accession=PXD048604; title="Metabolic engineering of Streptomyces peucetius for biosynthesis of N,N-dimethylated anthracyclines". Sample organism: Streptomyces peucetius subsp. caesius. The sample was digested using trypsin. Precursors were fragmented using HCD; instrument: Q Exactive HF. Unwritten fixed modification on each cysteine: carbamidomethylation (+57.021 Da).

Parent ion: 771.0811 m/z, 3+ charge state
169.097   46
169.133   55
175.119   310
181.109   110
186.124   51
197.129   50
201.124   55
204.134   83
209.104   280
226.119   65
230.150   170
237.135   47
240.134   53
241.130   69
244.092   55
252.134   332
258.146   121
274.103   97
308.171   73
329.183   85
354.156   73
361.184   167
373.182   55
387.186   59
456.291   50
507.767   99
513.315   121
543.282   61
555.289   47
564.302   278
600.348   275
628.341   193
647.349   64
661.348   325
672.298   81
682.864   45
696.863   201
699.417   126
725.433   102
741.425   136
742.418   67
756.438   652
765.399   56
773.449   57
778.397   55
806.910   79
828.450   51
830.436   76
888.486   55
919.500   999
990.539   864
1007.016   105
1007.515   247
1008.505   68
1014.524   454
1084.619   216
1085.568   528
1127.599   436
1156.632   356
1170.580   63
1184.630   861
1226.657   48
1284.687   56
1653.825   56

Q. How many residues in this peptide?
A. 23 residues.

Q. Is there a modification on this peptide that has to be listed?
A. No modification to report.

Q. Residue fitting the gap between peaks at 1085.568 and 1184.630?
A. The peaks are 99.062 apart, matching valine (V) with residue mass 99.068.

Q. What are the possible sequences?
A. TRDVGVLSADAVHAYGVSGPIAR - secure, 99%

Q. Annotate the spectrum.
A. 175.119 -> y1+; 456.291 -> y4+; 513.315 -> y5+; 600.348 -> y6+; 699.417 -> y7+; 756.438 -> y8+; 919.500 -> y9+; 990.539 -> y10+; 1127.599 -> y11+; 564.302 -> y11++; 1226.657 -> y12+; 373.182 -> b3+; 628.341 -> b6+; 741.425 -> b7+; 1014.524 -> b10+; 507.767 -> b10++; 1085.568 -> b11+; 543.282 -> b11++; 1184.630 -> b12+; 661.348 -> b13++; 696.863 -> b14++; 778.397 -> b15++; 806.910 -> b16++; 241.130 -> b2-NH3+; 1156.632 -> a12+; 765.399 -> precursor-NH3+++; 181.109 -> internal HA-CO; 201.124 -> internal LS; 209.104 -> internal HA; 237.135 -> internal VH; 274.103 -> internal SAD; 308.171 -> internal AVH; 387.186 -> internal LSAD

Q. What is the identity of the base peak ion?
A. Assignment for m/z 919.500: y9+, i.e. the last 9 residues (YGVSGPIAR), charge 1+.